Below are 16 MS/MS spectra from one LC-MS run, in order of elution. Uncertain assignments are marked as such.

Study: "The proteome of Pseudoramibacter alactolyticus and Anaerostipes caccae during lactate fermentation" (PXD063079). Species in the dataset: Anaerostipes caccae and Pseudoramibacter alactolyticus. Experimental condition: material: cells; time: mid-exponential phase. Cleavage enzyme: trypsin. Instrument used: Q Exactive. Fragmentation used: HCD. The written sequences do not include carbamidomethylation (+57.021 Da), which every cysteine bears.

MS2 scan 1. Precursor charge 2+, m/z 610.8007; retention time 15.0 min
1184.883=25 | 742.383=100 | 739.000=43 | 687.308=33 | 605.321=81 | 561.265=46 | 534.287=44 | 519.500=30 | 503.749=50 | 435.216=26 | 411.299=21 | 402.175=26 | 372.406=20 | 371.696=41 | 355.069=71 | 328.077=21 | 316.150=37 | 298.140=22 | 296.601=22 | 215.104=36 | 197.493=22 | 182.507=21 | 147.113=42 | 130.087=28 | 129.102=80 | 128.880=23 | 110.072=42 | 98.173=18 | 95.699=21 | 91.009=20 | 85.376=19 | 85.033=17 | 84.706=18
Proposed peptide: VDTYHAVNSSK
Estimated probability: 0.99
Bonds covered: 8 of 10; Organism: Anaerostipes caccae; Order not shown by the fragments: N8-S10
Fragment ions: [(110.072, "H immonium"), (129.102, "y(1)-H2O"), (130.087, "y(1)-NH3"), (147.113, "y(1)"), (215.104, "b(2)"), (298.140, "b(3)-H2O"), (316.150, "b(3)"), (371.696, "y(7)^2+"), (402.175, "int. TYH"), (435.216, "y(4)"), (503.749, "y(9)^2+"), (534.287, "y(5)"), (561.265, "y(10)^2+"), (605.321, "y(6)"), (687.308, "b(6)"), (742.383, "y(7)")]

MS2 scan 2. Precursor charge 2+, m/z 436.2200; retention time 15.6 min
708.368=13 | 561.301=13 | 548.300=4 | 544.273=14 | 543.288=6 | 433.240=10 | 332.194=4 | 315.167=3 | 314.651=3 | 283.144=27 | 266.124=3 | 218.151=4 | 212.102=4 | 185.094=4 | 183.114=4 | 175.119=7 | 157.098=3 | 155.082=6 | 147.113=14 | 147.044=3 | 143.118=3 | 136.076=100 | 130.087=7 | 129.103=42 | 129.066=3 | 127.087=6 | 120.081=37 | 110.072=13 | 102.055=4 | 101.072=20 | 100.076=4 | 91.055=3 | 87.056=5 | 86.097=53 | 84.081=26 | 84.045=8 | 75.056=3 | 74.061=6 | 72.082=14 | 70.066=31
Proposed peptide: YFQTNAK
Estimated probability: 0.99
Bonds covered: 6 of 6; Organism: Anaerostipes caccae; Order not shown by the fragments: none
Fragment ions: [(74.061, "T immonium"), (84.045, "Q-NH3 immonium"), (84.081, "K-NH3 immonium"), (87.056, "N immonium"), (101.072, "Q immonium"), (120.081, "F immonium"), (129.103, "y(1)-H2O"), (130.087, "y(1)-NH3"), (136.076, "Y immonium"), (147.113, "y(1)"), (218.151, "y(2)"), (283.144, "a(2)"), (315.167, "y(3)-NH3"), (332.194, "y(3)"), (433.240, "y(4)"), (543.288, "y(5)-H2O"), (544.273, "y(5)-NH3"), (561.301, "y(5)"), (708.368, "y(6)")]

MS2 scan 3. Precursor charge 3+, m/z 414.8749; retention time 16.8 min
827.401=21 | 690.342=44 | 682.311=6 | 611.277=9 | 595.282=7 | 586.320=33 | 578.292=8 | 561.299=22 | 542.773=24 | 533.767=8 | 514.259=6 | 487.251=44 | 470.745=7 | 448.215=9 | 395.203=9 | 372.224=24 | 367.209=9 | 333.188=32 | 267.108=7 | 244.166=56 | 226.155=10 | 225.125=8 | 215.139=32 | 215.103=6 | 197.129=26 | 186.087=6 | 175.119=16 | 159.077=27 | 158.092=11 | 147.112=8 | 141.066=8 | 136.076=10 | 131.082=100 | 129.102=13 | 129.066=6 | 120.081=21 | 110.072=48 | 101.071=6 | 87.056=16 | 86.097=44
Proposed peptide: SAGSLHEIDGTR
Estimated probability: 0.99
Bonds covered: 10 of 11; Organism: Anaerostipes caccae; Order not shown by the fragments: G10-T11
Fragment ions: [(86.097, "L/I immonium"), (101.071, "int. AG-CO"), (110.072, "H immonium"), (129.066, "int. AG"), (131.082, "a(2)"), (141.066, "b(2)-H2O"), (158.092, "y(1)-NH3"), (159.077, "b(2)"), (175.119, "y(1)"), (267.108, "int. HE"), (333.188, "y(3)"), (395.203, "int. GSLH"), (448.215, "y(4)"), (470.745, "y(8)^2+"), (514.259, "y(9)^2+"), (533.767, "y(10)-H2O^2+"), (542.773, "y(10)^2+"), (561.299, "y(5)"), (578.292, "y(11)^2+"), (682.311, "b(7)"), (690.342, "y(6)"), (827.401, "y(7)")]

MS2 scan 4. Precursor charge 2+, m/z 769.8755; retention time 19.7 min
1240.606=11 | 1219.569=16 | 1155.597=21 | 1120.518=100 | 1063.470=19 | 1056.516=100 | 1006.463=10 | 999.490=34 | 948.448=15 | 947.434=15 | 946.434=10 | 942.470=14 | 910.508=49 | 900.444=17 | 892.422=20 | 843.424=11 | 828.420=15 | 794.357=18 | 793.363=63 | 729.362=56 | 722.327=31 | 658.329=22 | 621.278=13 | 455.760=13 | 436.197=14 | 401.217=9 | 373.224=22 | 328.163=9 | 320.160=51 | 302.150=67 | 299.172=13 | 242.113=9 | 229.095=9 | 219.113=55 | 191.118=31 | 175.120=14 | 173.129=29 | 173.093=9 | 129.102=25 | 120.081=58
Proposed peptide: FATVGGNVATNAGGM(ox)R
Estimated probability: 0.99
Bonds covered: 9 of 15; Organism: Anaerostipes caccae; Order not shown by the fragments: F1-A2, G5-N7, N11-A12, G13-M15
Fragment ions: [(120.081, "F immonium"), (173.093, "int. AT"), (175.120, "y(1)"), (191.118, "a(2)"), (219.113, "b(2)"), (229.095, "int. GGN"), (302.150, "b(3)-H2O"), (320.160, "b(3)"), (328.163, "int. VGGN"), (401.217, "b(4)-H2O"), (436.197, "y(4)"), (621.278, "y(6)"), (658.329, "y(7)-CH4SO"), (722.327, "y(7)"), (729.362, "b(8)-NH3"), (793.363, "y(8)"), (892.422, "y(9)"), (942.470, "y(10)-CH4SO"), (1056.516, "y(12)-CH4SO"), (1120.518, "y(12)")]

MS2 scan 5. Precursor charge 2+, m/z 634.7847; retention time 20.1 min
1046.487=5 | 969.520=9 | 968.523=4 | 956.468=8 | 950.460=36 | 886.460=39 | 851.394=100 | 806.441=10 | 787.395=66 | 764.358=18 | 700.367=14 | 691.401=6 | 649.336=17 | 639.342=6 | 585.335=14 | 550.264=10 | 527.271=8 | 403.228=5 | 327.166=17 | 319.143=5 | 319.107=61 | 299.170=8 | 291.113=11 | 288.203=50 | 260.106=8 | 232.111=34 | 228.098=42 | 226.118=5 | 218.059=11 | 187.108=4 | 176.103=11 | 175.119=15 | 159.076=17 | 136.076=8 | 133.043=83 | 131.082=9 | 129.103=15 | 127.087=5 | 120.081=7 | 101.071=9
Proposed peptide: TGCVSDVM(ox)DLR
Estimated probability: 0.99
Bonds covered: 9 of 10; Organism: Anaerostipes caccae; Order not shown by the fragments: T1-G2
Fragment ions: [(131.082, "a(2)"), (133.043, "C(cam) immonium"), (159.076, "b(2)"), (175.119, "y(1)"), (187.108, "int. VS"), (218.059, "int. GC"), (232.111, "int. CV-CO"), (260.106, "int. CV"), (288.203, "y(2)"), (291.113, "a(3)"), (319.107, "b(3)"), (403.228, "y(3)"), (550.264, "y(4)"), (585.335, "y(5)-CH4SO"), (649.336, "y(5)"), (700.367, "y(6)-CH4SO"), (764.358, "y(6)"), (787.395, "y(7)-CH4SO"), (851.394, "y(7)"), (886.460, "y(8)-CH4SO"), (950.460, "y(8)"), (1046.487, "y(9)-CH4SO")]

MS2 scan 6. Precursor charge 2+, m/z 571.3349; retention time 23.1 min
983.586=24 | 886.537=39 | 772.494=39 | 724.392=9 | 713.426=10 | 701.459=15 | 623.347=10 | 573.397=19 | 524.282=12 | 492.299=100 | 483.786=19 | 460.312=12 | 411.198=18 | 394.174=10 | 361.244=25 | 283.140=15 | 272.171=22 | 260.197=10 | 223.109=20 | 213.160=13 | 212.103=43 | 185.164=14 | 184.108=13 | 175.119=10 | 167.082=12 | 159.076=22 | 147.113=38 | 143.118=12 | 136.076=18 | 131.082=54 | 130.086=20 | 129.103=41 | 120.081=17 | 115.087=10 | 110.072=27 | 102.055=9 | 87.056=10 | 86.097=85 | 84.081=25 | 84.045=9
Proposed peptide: SAPNAQLVTIK
Estimated probability: 0.99
Bonds covered: 9 of 10; Organism: Anaerostipes caccae; Order not shown by the fragments: S1-A2
Fragment ions: [(84.045, "Q-NH3 immonium"), (84.081, "K-NH3 immonium"), (86.097, "L/I immonium"), (87.056, "N immonium"), (129.103, "y(1)-H2O"), (130.086, "y(1)-NH3"), (131.082, "a(2)"), (147.113, "y(1)"), (159.076, "b(2)"), (184.108, "int. PN-CO"), (185.164, "int. LV-CO"), (212.103, "int. PN"), (213.160, "int. LV"), (260.197, "y(2)"), (283.140, "int. APN"), (361.244, "y(3)"), (411.198, "int. PNAQ"), (460.312, "y(4)"), (483.786, "y(9)-NH3^2+"), (492.299, "y(9)^2+"), (524.282, "int. PNAQL"), (573.397, "y(5)"), (623.347, "int. PNAQLV"), (701.459, "y(6)"), (772.494, "y(7)"), (886.537, "y(8)"), (983.586, "y(9)")]

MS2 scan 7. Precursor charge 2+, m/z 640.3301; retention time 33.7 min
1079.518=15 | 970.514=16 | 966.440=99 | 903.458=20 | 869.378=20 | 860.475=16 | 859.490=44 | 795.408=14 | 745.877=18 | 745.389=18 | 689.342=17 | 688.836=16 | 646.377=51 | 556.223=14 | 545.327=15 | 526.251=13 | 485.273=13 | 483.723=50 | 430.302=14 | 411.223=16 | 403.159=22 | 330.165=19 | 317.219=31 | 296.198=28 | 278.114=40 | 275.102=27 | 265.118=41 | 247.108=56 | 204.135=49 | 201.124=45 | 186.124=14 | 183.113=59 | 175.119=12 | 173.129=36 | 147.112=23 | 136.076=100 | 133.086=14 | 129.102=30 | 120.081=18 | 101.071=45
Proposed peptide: VTLPDDLDTYK
Estimated probability: 0.90
Bonds covered: 6 of 10; Organism: Anaerostipes caccae; Order not shown by the fragments: V1-T2, D5-L7, T9-Y10
Fragment ions: [(129.102, "y(1)-H2O"), (136.076, "Y immonium"), (147.112, "y(1)"), (173.129, "a(2)"), (183.113, "b(2)-H2O"), (201.124, "b(2)"), (247.108, "int. TY-H2O"), (265.118, "int. TY"), (296.198, "b(3)-H2O"), (330.165, "int. LDT"), (411.223, "y(3)"), (483.723, "y(8)^2+"), (526.251, "y(4)"), (556.223, "int. PDDLD"), (869.378, "y(7)"), (966.440, "y(8)"), (1079.518, "y(9)")]
Likely also present: EYQNVTDILGK (2+, m/z 640.33): y(2) 204.135, y(3) 317.219, y(4) 430.302, y(5) 545.327, y(6) 646.377, y(8) 859.490

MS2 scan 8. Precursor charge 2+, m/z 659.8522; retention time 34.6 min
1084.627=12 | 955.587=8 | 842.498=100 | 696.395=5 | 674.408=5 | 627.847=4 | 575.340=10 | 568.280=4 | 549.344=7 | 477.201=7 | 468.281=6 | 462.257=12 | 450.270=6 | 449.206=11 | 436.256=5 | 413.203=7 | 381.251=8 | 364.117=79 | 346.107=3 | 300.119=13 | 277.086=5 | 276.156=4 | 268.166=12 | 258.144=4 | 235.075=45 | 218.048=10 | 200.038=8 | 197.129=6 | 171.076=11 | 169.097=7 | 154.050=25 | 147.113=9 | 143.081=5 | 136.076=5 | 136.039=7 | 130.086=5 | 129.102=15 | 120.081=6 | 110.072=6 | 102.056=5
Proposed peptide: SM(ox)EIPAVLSVEK
Estimated probability: 0.99
Bonds covered: 8 of 11; Organism: Anaerostipes caccae; Order not shown by the fragments: S1-M2, P5-A6, S9-V10
Fragment ions: [(102.056, "E immonium"), (129.102, "y(1)-H2O"), (130.086, "y(1)-NH3"), (147.113, "y(1)"), (169.097, "int. PA"), (171.076, "b(2)-CH4SO"), (235.075, "b(2)"), (258.144, "y(2)-H2O"), (268.166, "int. PAV"), (276.156, "y(2)"), (277.086, "int. M(ox)E"), (300.119, "b(3)-CH4SO"), (346.107, "b(3)-H2O"), (364.117, "b(3)"), (381.251, "int. IPAV"), (413.203, "b(4)-CH4SO"), (449.206, "a(4)"), (462.257, "y(4)"), (468.281, "int. PAVLS"), (477.201, "b(4)"), (575.340, "y(5)"), (627.847, "prec-CH4SO^2+"), (674.408, "y(6)"), (842.498, "y(8)"), (955.587, "y(9)"), (1084.627, "y(10)")]

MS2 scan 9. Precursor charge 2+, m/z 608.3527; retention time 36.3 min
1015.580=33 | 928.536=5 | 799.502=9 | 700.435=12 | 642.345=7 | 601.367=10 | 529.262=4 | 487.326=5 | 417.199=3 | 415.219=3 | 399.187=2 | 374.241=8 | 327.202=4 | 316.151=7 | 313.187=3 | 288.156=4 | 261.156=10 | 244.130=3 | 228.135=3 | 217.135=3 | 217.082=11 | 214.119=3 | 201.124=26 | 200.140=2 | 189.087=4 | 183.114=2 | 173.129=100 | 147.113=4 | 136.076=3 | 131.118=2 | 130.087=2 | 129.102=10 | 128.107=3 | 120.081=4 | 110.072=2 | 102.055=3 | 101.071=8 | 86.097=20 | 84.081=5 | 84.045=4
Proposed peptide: TVSEVVNILNK
Estimated probability: 0.99
Bonds covered: 9 of 10; Organism: Anaerostipes caccae; Order not shown by the fragments: T1-V2
Fragment ions: [(84.045, "E-H2O immonium"), (84.081, "K-NH3 immonium"), (86.097, "L/I immonium"), (102.055, "E immonium"), (129.102, "y(1)-H2O"), (130.087, "y(1)-NH3"), (147.113, "y(1)"), (173.129, "a(2)"), (183.114, "b(2)-H2O"), (189.087, "int. SE-CO"), (200.140, "int. NI-CO"), (201.124, "b(2)"), (214.119, "int. VN"), (217.082, "int. SE"), (228.135, "int. NI"), (244.130, "y(2)-NH3"), (261.156, "y(2)"), (288.156, "b(3)"), (313.187, "int. VVN"), (316.151, "int. VSE"), (327.202, "int. VNI"), (374.241, "y(3)"), (399.187, "b(4)-H2O"), (415.219, "int. VSEV"), (417.199, "b(4)"), (487.326, "y(4)"), (601.367, "y(5)"), (700.435, "y(6)"), (799.502, "y(7)"), (1015.580, "y(9)")]

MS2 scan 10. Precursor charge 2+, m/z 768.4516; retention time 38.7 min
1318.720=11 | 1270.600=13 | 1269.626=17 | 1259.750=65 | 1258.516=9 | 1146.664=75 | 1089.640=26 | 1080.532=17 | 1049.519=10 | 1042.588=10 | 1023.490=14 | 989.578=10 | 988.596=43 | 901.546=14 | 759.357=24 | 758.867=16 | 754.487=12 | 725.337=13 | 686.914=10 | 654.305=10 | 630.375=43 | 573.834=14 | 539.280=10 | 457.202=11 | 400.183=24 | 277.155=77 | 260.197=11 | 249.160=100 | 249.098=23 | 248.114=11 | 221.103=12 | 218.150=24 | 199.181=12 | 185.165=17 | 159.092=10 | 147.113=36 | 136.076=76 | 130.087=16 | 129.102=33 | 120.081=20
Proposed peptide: YLLGTSFARPVIAK
Estimated probability: 0.99
Bonds covered: 8 of 13; Organism: Anaerostipes caccae; Order not shown by the fragments: S6-F7, A8-I12
Fragment ions: [(120.081, "F immonium"), (129.102, "y(1)-H2O"), (130.087, "y(1)-NH3"), (136.076, "Y immonium"), (147.113, "y(1)"), (218.150, "y(2)"), (249.160, "a(2)"), (277.155, "b(2)"), (573.834, "y(11)^2+"), (630.375, "y(12)^2+"), (686.914, "y(13)^2+"), (754.487, "y(7)"), (988.596, "y(9)"), (1089.640, "y(10)"), (1146.664, "y(11)"), (1259.750, "y(12)")]

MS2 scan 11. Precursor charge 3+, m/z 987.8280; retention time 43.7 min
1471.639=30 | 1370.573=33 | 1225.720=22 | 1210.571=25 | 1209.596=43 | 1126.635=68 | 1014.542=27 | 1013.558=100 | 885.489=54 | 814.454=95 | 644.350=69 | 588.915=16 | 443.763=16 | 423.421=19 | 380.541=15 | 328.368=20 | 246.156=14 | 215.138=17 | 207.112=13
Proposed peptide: ANVKPEQVDEVYM(ox)GCVIQAGLGQNVAR
Estimated probability: 0.90
Bonds covered: 8 of 26; Organism: Anaerostipes caccae; Order not shown by the fragments: A1-V11, Y12-C15, G20-L21, G22-V25, A26-R27
Fragment ions: [(246.156, "y(2)"), (644.350, "y(6)"), (814.454, "y(8)"), (885.489, "y(9)"), (1013.558, "y(10)"), (1126.635, "y(11)"), (1209.596, "b(11)"), (1225.720, "y(12)")]

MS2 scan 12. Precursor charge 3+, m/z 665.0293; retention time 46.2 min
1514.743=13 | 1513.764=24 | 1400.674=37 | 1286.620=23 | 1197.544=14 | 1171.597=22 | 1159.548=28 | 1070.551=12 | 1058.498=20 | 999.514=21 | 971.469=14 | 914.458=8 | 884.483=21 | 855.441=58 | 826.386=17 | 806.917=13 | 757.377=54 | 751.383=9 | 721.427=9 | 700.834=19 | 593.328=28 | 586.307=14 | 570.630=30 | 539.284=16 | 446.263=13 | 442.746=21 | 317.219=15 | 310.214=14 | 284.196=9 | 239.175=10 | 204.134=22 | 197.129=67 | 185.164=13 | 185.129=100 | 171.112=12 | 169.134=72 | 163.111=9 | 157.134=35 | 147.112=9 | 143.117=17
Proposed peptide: LAVPVINDTADYKFEIGK
Estimated probability: 0.99
Bonds covered: 16 of 17; Organism: Anaerostipes caccae; Order not shown by the fragments: L1-A2
Fragment ions: [(143.117, "int. AV-CO"), (147.112, "y(1)"), (157.134, "a(2)"), (169.134, "int. VP-CO"), (171.112, "int. AV"), (185.129, "b(2)"), (197.129, "int. VP"), (204.134, "y(2)"), (284.196, "b(3)"), (310.214, "int. PVI"), (317.219, "y(3)"), (442.746, "y(7)^2+"), (446.263, "y(4)"), (539.284, "int. PVIND"), (570.630, "y(15)^3+"), (586.307, "y(10)^2+"), (593.328, "y(5)"), (700.834, "y(12)^2+"), (721.427, "y(6)"), (757.377, "y(13)^2+"), (806.917, "y(14)^2+"), (855.441, "y(15)^2+"), (884.483, "y(7)"), (999.514, "y(8)"), (1070.551, "y(9)"), (1171.597, "y(10)"), (1286.620, "y(11)"), (1400.674, "y(12)"), (1513.764, "y(13)")]

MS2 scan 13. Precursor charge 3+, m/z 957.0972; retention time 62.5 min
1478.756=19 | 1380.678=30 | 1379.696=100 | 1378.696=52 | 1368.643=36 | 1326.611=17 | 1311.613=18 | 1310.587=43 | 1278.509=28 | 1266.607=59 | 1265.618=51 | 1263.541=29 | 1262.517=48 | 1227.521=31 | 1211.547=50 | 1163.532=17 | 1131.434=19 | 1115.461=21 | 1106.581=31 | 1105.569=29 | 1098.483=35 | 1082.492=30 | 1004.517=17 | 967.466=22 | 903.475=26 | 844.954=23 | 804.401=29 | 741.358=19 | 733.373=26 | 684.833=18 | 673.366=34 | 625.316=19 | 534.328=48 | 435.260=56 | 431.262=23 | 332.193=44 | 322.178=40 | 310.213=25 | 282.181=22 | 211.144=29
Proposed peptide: EACNKYYDAFPAIVEDYM(ox)NQVNAK
Estimated probability: 0.80
Could also be: EACNKYYDAFP(ox)AIVEDYMNQVNAK 0.10
Organism: Anaerostipes caccae
Fragment ions for the leading candidate: [(282.181, "int. PAI"), (332.193, "y(3)"), (431.262, "y(4)"), (625.316, "int. PAIVED"), (673.366, "y(6)"), (804.401, "y(14)^2+"), (1098.483, "y(9)"), (1115.461, "b(9)"), (1163.532, "y(10)-CH4SO"), (1227.521, "y(10)"), (1262.517, "b(10)"), (1326.611, "y(11)")]

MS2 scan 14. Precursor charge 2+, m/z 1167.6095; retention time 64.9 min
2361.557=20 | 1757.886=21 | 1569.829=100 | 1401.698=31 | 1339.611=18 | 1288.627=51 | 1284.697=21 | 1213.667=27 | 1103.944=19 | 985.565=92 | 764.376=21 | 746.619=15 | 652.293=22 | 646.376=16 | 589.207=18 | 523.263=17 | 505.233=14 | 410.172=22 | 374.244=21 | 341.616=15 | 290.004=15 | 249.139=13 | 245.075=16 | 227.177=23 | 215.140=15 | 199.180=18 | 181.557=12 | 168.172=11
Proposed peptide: ILFFDEPTSALDPELTGEVLK
Estimated probability: 0.90
Bonds covered: 7 of 20; Organism: Anaerostipes caccae; Order not shown by the fragments: F4-E6, P7-S9, L11-D12, P13-L15, T16-K21
Fragment ions: [(199.180, "a(2)"), (215.140, "int. LT"), (227.177, "b(2)"), (245.075, "int. DE"), (374.244, "b(3)"), (410.172, "int. FFD"), (646.376, "y(6)"), (985.565, "y(9)"), (1213.667, "y(11)"), (1284.697, "y(12)"), (1569.829, "y(15)")]

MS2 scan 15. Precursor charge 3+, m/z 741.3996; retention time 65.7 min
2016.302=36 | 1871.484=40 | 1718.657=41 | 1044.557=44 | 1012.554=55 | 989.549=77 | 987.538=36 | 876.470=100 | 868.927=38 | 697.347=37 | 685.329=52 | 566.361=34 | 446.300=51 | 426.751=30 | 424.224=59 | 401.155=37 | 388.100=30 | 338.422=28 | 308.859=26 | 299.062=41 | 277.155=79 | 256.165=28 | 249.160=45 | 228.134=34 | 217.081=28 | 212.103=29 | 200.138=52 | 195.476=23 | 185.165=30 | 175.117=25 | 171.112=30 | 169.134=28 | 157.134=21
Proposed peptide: YLFLPASPNMVLVDTDIVSK
Estimated probability: 0.90
Bonds covered: 5 of 19; Organism: Anaerostipes caccae; Order not shown by the fragments: Y1-L2, L4-V11, V13-D16, I17-K20
Fragment ions: [(249.160, "a(2)"), (277.155, "b(2)"), (424.224, "b(3)"), (446.300, "y(4)"), (876.470, "y(8)"), (989.549, "y(9)")]

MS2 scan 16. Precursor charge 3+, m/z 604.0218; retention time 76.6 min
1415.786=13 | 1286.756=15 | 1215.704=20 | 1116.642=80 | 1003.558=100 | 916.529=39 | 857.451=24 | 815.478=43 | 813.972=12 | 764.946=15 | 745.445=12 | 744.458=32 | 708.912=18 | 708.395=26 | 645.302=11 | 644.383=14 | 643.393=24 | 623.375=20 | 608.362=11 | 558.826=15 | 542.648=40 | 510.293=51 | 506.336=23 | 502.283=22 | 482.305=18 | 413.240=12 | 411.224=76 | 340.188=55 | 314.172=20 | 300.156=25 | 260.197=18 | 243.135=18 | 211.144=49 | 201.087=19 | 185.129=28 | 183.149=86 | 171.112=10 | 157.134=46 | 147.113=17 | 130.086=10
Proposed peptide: LAPLEAVLSTATHFVLK
Estimated probability: 0.99
Bonds covered: 13 of 16; Organism: Anaerostipes caccae; Order not shown by the fragments: L1-A2, A11-T12, F14-V15
Fragment ions: [(130.086, "y(1)-NH3"), (147.113, "y(1)"), (157.134, "a(2)"), (171.112, "int. AV"), (183.149, "int. PL-CO"), (185.129, "b(2)"), (201.087, "int. EA"), (211.144, "int. PL"), (243.135, "int. LE"), (260.197, "y(2)"), (300.156, "int. EAV"), (314.172, "int. LEA"), (340.188, "int. PLE"), (411.224, "int. APLE"), (413.240, "int. LEAV"), (502.283, "y(9)^2+"), (506.336, "y(4)"), (510.293, "y(14)^3+"), (542.648, "y(15)^3+"), (558.826, "y(10)^2+"), (608.362, "y(11)^2+"), (623.375, "int. PLEAVL"), (643.393, "y(5)"), (708.395, "y(13)^2+"), (764.946, "y(14)^2+"), (815.478, "y(7)"), (916.529, "y(8)"), (1003.558, "y(9)"), (1116.642, "y(10)"), (1215.704, "y(11)"), (1286.756, "y(12)"), (1415.786, "y(13)")]